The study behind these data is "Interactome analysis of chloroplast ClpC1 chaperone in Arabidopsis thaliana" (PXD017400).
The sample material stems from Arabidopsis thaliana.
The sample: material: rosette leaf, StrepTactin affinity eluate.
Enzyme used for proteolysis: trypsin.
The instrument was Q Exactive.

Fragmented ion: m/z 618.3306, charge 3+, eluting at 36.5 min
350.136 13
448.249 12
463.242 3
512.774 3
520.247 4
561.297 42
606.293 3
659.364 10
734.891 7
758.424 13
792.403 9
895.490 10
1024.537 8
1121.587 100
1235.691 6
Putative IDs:
#1 VGIDYALPEHVNALWR (high)
Modified residues: none
Chemical formula: C86H129N23O23
Monoisotopic mass: 1851.9632 Da
Precursor error: +3.7 ppm
Intensity explained: 94%
Bonds covered: 7 of 15
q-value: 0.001
Measured neutral mass: 1851.970 Da
Residues the ladder does not order: V1-I3, Y5-L7, N12-R16
Fragment annotation:
m/z 350.136: int. DYA
m/z 448.249: y7^2+
m/z 512.774: y8^2+
m/z 561.297: y9^2+
m/z 659.364: y5
m/z 734.891: y12^2+
m/z 758.424: y6
m/z 792.403: y13^2+
m/z 895.490: y7
m/z 1024.537: y8
m/z 1121.587: y9